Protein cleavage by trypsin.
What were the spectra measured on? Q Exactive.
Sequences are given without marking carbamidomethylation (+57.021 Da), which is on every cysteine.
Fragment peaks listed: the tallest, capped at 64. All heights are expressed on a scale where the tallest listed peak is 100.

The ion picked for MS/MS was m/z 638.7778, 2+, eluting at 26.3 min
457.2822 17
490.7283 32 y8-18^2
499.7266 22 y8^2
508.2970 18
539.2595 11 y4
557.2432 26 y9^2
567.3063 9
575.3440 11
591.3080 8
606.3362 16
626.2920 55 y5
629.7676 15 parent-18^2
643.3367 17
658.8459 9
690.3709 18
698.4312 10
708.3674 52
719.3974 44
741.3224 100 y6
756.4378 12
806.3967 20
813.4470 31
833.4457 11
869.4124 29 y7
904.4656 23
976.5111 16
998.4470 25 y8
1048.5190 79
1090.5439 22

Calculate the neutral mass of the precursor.
A neutral mass of 1275.541 Da follows from (m/z − 1.00728) × 2.

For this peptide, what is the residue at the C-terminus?
Arginine, i.e. R.

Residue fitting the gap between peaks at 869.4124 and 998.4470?
A gap of 129.0346 fits glutamate (E), residue mass 129.0426.

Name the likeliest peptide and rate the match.
YDEKDSSYNR, 99%